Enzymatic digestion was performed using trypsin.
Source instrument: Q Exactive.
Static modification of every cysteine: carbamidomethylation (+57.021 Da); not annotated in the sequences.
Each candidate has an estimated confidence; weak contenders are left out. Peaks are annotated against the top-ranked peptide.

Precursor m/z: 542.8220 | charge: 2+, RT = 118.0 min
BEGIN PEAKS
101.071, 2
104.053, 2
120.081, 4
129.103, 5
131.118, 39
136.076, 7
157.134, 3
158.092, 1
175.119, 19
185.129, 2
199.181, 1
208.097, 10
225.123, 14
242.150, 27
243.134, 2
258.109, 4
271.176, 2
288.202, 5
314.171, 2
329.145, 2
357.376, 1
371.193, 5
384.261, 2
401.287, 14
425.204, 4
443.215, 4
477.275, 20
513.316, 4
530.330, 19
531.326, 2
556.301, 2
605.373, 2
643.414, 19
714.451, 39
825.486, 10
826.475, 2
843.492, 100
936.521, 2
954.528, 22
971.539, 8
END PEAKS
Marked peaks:
y1	175.119
y2	288.202
y3	401.287
y4	530.330
y5	643.414
y6	714.451
y7	843.492
b2	242.150
b3	371.193
y1-NH3	158.092
y2-NH3	271.176
y3-NH3	384.261
y7-H2O	825.486
y8-NH3	954.528
y8-H2O 2+	477.275
b2-NH3	225.123
b4-NH3	425.204
int(AL-CO)	157.134
int(AL)	185.129
int(LE)	243.134
int(QE)	258.109
int(EAL)	314.171
int(QEA)	329.145
int(EALE)	443.215
imm Q	101.071
Best match: LQEALELIR - 99%
Mods: none | Molecular formula: C48H85N13O15 | Theoretical neutral mass: 1083.6288 Da | Mass error: +0.6 ppm | Bonds covered: 7 of 8 | Neutral mass: 1083.629 Da | Stretches of unproven order: L1-Q2